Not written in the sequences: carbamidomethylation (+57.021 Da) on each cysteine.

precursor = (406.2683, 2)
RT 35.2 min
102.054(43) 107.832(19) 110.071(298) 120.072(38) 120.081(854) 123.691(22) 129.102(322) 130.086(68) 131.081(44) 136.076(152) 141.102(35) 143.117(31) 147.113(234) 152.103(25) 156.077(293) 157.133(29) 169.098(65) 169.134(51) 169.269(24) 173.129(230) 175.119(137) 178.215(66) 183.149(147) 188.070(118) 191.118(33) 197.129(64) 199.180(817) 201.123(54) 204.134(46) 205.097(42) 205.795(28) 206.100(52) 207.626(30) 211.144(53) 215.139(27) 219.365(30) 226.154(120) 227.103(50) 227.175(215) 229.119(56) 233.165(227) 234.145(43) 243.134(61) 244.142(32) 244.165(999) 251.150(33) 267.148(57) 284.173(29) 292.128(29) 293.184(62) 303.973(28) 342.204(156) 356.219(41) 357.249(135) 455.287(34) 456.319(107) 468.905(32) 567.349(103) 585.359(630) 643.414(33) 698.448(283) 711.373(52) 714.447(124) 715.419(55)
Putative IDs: {"LLEVLPK": "confident"}
Modifications: none
Formula: C39H70N8O10
Explained intensity: 56%
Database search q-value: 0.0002
Cleavage: one end was not made by the enzyme
Peak assignments:
ion	m/z
y1+	147.113
y2+	244.165
y3+	357.249
y4+	456.319
y5+	585.359
y5++	293.184
y6+	698.448
b2+	227.175
b3+	356.219
b4+	455.287
y1-H2O+	129.102
y1-NH3+	130.086
y2-H2O+	226.154
y5-H2O+	567.349
a2+	199.180
int LP-CO	183.149
int EV-CO	201.123
int LP	211.144
int LE-CO	215.139
int EV	229.119
int LE	243.134
int LEV	342.204
imm(E)	102.054

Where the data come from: The sample: run type: standard; material: synthetic tryptic peptide pool. The fragmentation method was HCD, and the measurements were made on Orbitrap Fusion ETD. Material: synthetic peptides.